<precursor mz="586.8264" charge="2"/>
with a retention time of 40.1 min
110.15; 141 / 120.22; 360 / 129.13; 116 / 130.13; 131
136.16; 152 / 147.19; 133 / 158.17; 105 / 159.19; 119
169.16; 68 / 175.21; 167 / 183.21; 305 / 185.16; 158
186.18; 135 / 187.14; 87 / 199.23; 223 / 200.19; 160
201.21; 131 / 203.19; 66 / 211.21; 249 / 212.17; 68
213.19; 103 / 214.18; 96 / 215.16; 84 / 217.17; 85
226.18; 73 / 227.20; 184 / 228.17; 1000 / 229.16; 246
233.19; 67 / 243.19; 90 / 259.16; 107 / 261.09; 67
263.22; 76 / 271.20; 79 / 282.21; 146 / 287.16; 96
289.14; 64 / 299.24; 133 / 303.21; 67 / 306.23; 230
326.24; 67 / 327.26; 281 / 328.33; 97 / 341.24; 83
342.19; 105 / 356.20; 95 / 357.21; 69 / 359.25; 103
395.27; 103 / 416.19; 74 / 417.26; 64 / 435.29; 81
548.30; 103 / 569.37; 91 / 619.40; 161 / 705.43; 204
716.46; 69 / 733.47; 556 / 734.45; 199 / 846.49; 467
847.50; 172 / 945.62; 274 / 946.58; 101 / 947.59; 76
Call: LNVINALEMR
Probability: 99%
Lower-ranked matches: nothing close
Error: -0.1 ppm
Cleavages seen: 8 of 9
Source protein: Hexamerin 70c (Hex70c, A0A8U1C2Y4)
Location: 326-335
Species: Apis mellifera
Neutral mass: 1171.638 Da
Labelled peaks:
110.15; 141 [none] / 120.22; 360 [none] / 129.13; 116 [none] / 130.13; 131 [none]
136.16; 152 [none] / 147.19; 133 [none] / 158.17; 105 [y1-NH3] / 159.19; 119 [none]
169.16; 68 [none] / 175.21; 167 [y1] / 183.21; 305 [none] / 185.16; 158 [none]
186.18; 135 [none] / 187.14; 87 [none] / 199.23; 223 [none] / 200.19; 160 [none]
201.21; 131 [none] / 203.19; 66 [none] / 211.21; 249 [b2-NH3] / 212.17; 68 [none]
213.19; 103 [none] / 214.18; 96 [none] / 215.16; 84 [none] / 217.17; 85 [none]
226.18; 73 [none] / 227.20; 184 [none] / 228.17; 1000 [b2] / 229.16; 246 [none]
233.19; 67 [none] / 243.19; 90 [none] / 259.16; 107 [none] / 261.09; 67 [none]
263.22; 76 [none] / 271.20; 79 [none] / 282.21; 146 [none] / 287.16; 96 [none]
289.14; 64 [y2-NH3] / 299.24; 133 [a3] / 303.21; 67 [none] / 306.23; 230 [y2]
326.24; 67 [none] / 327.26; 281 [b3] / 328.33; 97 [none] / 341.24; 83 [none]
342.19; 105 [none] / 356.20; 95 [none] / 357.21; 69 [none] / 359.25; 103 [none]
395.27; 103 [none] / 416.19; 74 [none] / 417.26; 64 [none] / 435.29; 81 [y3]
548.30; 103 [y4] / 569.37; 91 [none] / 619.40; 161 [y5] / 705.43; 204 [none]
716.46; 69 [y6-NH3] / 733.47; 556 [y6] / 734.45; 199 [y6 isotope] / 846.49; 467 [y7]
847.50; 172 [y7 isotope] / 945.62; 274 [y8] / 946.58; 101 [y8 isotope] / 947.59; 76 [none]

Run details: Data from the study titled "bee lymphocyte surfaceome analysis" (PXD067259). Organism: Apis mellifera. Experimental condition: material: hemocytes; extract: cell-surface tryptic shaving peptides. The peptides result from digestion with trypsin. Measured on Orbitrap Exploris 240 (HCD). The fragment scans are low resolution (about ±0.5 m/z).